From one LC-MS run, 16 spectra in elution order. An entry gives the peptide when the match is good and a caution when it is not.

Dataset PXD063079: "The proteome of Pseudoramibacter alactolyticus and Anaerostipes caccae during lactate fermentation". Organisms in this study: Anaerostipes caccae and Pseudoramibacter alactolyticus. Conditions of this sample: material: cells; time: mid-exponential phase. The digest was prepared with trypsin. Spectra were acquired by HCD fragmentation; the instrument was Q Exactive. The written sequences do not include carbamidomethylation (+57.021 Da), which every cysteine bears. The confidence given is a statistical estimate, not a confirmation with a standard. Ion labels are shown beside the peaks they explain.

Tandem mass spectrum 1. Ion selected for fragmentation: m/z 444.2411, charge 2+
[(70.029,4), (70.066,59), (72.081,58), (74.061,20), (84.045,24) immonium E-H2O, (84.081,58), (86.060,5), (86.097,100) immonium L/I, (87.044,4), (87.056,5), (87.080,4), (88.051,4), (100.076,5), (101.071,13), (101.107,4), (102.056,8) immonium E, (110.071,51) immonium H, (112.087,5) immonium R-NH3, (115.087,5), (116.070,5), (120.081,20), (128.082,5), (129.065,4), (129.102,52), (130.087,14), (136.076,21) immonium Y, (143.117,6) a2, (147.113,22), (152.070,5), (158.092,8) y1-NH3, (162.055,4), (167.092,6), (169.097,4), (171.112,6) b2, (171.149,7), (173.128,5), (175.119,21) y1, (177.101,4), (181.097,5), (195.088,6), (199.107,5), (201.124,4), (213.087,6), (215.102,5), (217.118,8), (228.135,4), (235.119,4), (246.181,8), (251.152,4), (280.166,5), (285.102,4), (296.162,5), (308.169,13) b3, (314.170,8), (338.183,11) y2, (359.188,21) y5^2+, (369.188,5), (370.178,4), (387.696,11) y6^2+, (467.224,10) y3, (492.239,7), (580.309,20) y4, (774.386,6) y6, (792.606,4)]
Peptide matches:
1) LGHLEYR 0.90
Stretches of unproven order: none

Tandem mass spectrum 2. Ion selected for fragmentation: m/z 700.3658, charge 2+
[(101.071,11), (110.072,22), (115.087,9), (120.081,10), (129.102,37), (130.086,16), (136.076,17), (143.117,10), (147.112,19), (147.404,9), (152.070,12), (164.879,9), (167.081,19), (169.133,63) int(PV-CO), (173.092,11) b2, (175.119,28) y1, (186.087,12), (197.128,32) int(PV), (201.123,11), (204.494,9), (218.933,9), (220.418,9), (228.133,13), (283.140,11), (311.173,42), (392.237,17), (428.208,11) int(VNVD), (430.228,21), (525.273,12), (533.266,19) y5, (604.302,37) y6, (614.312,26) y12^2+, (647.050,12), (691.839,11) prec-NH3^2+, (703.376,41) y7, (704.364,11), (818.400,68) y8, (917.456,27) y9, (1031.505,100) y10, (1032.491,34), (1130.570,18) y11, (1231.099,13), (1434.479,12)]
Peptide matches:
1) ATPVNVDVAAASER 0.99
Stretches of unproven order: A1-T2, A10-E13

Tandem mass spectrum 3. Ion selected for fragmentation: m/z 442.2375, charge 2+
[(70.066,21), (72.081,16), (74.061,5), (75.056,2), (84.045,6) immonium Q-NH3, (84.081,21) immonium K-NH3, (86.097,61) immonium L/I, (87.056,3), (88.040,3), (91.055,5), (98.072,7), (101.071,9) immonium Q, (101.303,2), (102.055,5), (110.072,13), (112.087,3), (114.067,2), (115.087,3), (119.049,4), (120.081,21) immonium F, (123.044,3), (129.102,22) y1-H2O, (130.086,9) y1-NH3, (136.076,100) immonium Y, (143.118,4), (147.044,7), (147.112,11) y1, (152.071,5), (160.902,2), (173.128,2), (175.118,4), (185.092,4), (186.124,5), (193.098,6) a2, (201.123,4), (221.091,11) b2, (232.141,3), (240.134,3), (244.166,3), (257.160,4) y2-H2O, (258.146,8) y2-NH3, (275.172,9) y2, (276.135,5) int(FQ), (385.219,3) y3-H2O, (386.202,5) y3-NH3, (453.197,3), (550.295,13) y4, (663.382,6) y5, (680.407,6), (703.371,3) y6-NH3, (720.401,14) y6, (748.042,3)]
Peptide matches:
1) YGLFQQK 0.90
Stretches of unproven order: F4-Q5

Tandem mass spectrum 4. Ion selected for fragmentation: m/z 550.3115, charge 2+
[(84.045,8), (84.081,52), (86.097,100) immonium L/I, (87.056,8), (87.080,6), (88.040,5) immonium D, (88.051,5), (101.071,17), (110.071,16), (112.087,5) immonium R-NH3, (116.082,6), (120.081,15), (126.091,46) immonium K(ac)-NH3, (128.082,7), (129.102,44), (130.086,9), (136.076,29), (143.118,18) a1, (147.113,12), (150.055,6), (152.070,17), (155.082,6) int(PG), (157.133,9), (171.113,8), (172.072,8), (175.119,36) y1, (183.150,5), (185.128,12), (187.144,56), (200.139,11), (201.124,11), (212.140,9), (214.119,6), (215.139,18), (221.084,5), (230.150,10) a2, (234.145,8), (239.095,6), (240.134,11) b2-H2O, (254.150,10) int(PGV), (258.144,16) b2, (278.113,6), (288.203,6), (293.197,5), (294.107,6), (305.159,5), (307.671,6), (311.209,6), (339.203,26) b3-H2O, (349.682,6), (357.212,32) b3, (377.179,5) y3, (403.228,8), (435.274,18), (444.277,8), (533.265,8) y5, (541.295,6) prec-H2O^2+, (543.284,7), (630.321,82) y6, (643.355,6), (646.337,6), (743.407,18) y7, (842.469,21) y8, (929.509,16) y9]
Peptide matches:
1) K(+42.01)SVLPGVSDR 0.95
Stretches of unproven order: G6-V7, S8-D9

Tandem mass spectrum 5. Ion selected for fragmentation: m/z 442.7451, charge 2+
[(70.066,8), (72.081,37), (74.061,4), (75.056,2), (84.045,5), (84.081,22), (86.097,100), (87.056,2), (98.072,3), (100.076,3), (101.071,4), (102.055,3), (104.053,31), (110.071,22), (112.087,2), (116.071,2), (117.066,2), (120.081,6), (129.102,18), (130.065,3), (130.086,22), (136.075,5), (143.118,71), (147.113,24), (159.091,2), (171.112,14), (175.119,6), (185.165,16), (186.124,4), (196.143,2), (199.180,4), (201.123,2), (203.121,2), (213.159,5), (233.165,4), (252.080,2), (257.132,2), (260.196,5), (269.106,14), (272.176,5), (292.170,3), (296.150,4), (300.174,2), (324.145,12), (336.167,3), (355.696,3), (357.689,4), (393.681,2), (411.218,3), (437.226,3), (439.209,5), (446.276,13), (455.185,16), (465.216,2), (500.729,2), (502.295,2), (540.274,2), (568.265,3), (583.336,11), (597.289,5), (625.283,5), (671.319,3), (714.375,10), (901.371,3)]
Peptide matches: unidentified

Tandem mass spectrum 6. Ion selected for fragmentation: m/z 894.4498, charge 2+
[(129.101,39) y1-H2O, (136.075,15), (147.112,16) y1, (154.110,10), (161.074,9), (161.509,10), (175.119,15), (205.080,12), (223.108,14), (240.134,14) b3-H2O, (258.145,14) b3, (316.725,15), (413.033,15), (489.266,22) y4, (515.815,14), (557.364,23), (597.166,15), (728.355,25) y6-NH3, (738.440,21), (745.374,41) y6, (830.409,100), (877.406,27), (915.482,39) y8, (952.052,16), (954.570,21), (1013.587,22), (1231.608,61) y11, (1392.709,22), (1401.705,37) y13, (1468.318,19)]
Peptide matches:
1) LGSEGLGMQGIQQNVEK 0.90
Stretches of unproven order: L1-S3, G5-L6, G7-Q9, G10-I11, N14-E16

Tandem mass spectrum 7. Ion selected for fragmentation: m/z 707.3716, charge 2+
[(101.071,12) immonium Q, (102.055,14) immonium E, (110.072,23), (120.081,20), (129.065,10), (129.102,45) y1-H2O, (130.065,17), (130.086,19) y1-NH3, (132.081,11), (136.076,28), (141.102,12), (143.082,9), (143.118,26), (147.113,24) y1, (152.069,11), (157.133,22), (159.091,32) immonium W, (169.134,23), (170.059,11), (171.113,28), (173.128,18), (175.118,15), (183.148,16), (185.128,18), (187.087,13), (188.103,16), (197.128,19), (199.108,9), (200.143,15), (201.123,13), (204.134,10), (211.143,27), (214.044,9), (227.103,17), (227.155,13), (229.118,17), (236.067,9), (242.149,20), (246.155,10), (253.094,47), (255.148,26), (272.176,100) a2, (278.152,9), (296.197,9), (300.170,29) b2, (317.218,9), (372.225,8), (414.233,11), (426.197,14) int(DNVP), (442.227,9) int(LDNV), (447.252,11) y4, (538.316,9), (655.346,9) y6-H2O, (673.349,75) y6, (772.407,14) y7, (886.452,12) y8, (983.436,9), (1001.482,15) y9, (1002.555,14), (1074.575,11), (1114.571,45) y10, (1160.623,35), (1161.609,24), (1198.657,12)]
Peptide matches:
1) WILDNVPEAQTK 0.98
Stretches of unproven order: W1-I2, P7-E8, A9-T11

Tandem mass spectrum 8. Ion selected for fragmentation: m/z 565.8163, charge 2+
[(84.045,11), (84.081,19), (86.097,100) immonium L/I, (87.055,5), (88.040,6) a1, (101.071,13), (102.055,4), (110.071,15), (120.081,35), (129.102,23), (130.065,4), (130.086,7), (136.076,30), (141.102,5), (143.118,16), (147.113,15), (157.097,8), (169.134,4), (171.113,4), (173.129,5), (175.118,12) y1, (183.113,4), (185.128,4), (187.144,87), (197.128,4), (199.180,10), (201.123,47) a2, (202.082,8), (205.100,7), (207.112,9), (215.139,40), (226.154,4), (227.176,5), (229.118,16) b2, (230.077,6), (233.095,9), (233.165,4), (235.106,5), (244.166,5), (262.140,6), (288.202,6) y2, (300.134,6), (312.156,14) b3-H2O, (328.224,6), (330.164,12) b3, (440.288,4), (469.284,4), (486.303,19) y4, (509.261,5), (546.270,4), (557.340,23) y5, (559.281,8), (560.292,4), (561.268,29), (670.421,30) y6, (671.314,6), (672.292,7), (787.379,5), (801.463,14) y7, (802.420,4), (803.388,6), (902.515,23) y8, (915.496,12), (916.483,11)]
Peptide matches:
1) DITMLAPTIR 0.98
Stretches of unproven order: D1-I2, P7-T8

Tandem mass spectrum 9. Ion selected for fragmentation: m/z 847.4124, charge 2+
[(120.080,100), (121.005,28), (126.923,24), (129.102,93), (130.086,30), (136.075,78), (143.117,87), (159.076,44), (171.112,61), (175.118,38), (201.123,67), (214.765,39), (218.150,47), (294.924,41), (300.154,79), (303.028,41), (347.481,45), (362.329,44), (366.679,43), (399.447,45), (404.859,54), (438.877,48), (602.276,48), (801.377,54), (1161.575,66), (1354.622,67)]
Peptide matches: unknown

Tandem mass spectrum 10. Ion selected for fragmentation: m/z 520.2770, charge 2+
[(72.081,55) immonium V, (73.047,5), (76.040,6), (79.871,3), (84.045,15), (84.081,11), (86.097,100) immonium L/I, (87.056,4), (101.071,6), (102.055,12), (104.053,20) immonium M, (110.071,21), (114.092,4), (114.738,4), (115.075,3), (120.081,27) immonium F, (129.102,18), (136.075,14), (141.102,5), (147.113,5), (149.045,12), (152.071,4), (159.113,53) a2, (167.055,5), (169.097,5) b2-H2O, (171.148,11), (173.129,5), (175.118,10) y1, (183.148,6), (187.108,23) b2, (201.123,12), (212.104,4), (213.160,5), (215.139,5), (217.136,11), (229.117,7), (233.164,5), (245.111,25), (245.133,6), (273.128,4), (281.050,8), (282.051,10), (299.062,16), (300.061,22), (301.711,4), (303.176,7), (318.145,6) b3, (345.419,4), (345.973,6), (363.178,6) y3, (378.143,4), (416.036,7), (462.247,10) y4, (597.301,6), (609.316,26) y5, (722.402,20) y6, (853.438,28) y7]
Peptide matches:
1) SVMLFVMGR 0.90
Stretches of unproven order: S1-V2, M7-G8

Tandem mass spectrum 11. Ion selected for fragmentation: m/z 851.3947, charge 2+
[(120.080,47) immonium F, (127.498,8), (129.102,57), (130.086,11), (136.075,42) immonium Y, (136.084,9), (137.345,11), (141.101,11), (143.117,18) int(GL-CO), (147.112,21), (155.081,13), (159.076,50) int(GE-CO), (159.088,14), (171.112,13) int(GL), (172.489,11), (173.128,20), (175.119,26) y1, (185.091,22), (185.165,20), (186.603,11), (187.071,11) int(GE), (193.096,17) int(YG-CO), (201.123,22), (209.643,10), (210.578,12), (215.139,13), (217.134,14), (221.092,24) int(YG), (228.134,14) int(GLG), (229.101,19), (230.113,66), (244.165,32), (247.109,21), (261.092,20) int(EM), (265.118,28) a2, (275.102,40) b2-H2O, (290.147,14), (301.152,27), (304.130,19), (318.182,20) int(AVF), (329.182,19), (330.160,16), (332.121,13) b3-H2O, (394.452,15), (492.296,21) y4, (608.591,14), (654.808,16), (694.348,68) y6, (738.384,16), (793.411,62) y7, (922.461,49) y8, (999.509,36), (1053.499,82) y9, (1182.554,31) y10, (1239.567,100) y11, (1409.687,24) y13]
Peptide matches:
1) EYGLGEMEVSDAVFR 0.99
Stretches of unproven order: E1-Y2, G3-L4, S10-D11, A12-F14

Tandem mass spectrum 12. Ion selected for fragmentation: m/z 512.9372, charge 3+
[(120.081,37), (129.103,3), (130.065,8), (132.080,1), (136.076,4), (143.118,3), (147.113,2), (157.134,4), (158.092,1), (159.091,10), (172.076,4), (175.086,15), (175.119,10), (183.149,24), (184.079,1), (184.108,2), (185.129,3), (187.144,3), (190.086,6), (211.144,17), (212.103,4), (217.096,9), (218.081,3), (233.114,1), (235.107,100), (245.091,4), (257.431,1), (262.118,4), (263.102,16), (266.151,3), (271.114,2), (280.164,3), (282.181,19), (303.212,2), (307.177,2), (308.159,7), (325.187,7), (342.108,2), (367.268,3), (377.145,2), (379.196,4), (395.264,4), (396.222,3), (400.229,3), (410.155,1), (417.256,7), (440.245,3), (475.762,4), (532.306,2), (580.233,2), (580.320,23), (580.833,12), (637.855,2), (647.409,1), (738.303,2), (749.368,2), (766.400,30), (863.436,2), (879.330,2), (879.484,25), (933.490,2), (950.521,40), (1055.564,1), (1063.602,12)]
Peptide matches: not identified

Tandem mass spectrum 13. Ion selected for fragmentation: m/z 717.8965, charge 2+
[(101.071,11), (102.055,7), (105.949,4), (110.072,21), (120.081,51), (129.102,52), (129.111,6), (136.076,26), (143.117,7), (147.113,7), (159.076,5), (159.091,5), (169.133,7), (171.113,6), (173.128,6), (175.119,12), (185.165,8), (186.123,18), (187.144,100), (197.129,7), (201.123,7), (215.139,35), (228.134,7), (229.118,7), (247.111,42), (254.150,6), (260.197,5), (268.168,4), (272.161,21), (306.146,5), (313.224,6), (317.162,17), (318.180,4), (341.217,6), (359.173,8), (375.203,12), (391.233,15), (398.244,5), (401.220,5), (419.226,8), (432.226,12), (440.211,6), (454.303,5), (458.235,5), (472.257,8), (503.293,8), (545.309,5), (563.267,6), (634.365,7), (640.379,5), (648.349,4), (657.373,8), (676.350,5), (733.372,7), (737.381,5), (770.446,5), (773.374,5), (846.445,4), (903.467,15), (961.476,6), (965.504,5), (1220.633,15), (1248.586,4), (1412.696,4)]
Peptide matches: no reliable match

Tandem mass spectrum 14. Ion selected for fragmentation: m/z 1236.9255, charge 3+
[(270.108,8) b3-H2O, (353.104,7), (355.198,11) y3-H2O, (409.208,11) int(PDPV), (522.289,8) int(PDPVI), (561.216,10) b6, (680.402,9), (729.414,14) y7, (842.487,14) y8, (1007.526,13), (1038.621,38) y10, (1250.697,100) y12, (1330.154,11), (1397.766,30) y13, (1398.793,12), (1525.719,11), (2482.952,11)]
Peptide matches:
1) DTATGDTLCDPDHPIILESMEFPDPVISVAVEPK 0.60

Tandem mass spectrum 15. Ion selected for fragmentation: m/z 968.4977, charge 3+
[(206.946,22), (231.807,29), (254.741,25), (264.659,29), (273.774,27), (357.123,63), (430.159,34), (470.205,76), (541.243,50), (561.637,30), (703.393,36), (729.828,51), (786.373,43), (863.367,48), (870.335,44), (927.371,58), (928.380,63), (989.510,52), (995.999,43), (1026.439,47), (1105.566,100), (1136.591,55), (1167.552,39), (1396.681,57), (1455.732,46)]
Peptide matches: unknown

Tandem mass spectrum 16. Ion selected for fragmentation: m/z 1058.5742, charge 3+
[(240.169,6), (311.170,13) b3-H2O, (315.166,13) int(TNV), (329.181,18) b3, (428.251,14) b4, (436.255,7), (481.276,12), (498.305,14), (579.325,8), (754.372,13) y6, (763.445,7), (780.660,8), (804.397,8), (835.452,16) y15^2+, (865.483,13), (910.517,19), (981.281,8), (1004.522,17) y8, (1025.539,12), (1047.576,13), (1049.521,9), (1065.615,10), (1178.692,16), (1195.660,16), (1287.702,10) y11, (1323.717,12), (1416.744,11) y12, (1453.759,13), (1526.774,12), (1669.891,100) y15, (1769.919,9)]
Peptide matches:
1) ITNVLDFGAFAEIIPGVEGLIHISEISYR 0.90
Stretches of unproven order: I1-N3, L5-I14, P15-V17, G19-I21, H22-I23, S24-R29